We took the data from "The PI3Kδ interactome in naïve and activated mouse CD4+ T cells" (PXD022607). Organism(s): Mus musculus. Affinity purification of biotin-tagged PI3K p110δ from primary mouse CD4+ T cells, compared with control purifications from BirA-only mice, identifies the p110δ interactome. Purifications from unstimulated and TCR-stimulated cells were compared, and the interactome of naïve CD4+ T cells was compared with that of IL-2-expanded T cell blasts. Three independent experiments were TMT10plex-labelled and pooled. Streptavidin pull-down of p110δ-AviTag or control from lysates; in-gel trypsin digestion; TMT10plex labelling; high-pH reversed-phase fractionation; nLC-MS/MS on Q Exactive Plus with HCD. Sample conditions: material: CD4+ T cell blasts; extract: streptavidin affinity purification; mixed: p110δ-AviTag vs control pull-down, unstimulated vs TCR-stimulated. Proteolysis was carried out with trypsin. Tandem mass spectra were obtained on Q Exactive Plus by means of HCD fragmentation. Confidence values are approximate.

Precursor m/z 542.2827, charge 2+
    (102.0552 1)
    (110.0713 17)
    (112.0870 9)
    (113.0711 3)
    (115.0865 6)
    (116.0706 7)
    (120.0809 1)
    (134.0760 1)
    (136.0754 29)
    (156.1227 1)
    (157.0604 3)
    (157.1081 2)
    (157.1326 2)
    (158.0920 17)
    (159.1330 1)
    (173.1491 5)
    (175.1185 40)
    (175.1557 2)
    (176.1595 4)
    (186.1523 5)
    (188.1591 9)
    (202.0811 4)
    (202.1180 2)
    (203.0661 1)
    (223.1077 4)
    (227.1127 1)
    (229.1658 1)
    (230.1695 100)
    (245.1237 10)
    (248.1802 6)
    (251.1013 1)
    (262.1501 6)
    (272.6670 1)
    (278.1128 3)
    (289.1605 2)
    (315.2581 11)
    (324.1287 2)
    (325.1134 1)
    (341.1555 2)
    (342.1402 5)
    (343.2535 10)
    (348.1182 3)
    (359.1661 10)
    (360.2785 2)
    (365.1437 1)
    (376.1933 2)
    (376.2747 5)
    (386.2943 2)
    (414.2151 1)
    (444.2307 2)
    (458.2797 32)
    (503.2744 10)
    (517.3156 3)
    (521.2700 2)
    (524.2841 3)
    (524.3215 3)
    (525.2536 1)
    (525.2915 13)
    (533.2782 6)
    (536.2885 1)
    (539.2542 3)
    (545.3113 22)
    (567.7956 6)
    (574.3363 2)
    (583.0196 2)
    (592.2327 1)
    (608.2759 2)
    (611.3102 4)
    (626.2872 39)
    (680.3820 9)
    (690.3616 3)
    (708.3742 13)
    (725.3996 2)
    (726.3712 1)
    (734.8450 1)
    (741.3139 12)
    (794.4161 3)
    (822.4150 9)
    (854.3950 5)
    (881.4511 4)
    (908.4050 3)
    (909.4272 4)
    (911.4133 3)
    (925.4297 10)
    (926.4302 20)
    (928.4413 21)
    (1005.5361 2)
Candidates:
1. (tmt)-IDSYNSR, firm, 99%
Modified residues: a TMT 6/10/11-plex tag on the N-terminus; Elemental formula: C43[13C]4H75N12[15N]O16; Cleavages seen: 6 of 6; Protein match: Ras association domain-containing protein 5 (Rassf5, Q5EBH1); Measured neutral mass: 1082.551 Da; Order not fixed by the main ion series: none
Peak identities:
| m/z | ion |
|---|---|
| 230.17 | whole tag |
| 175.12 | y1 |
| 626.29 | y5 |
| 458.28 | b2 |
| 136.08 | imm(Y) |
| 545.31 | b3 |
| 158.09 | y1-NH3 |
| 708.37 | b4 |
| 741.31 | y6 |
| 315.26 | a1 |
| 245.12 | y2-NH3 |
| 343.25 | b1 |
| 359.17 | y3-NH3 |
| 680.38 | a4 |
| 822.42 | b5 |
| 112.09 | imm(R-NH3) |
| 533.28 | precursor-H2O++ |
| 262.15 | y2 |
| 202.08 | internal NS |
| 223.11 | internal SY-CO |
| 539.25 | y4 |
| 278.11 | internal YN |
| 517.32 | a3 |
| 690.36 | b4-H2O |
| 608.28 | y5-H2O |
| 157.11 | y1-H2O |
| 376.19 | y3 |
| 203.07 | internal DS |
| 365.14 | internal SYN |
| 251.10 | internal SY |